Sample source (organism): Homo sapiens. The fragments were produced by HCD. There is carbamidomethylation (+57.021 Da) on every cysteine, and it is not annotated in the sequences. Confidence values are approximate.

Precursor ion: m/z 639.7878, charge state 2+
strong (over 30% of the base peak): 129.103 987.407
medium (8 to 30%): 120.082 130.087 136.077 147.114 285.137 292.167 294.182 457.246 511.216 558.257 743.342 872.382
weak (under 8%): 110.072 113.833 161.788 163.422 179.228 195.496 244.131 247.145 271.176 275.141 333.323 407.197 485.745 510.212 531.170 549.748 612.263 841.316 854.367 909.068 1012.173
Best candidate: YKDEGNDYFK 0.99
Molecular formula: C58H79N13O20 | Precursor mass error: +3.6 ppm | Intensity explained: 82% | Bonds covered: 7 of 9 | From protein: Tetratricopeptide repeat protein 4 (TTC4, O95801) | Position in protein: 82-91
Peak assignments:
129.103 → y_1-H2O
987.407 → y_8
136.077 → immonium Y
558.257 → y_9^2
292.167 → b_2
147.114 → y_1
743.342 → y_6
120.082 → immonium F
294.182 → y_2
130.087 → y_1-NH3
457.246 → y_3
872.382 → y_7
275.141 → b_2-NH3
549.748 → y_9-NH3^2
407.197 → b_3
854.367 → y_7-H2O
244.131 → internal-KD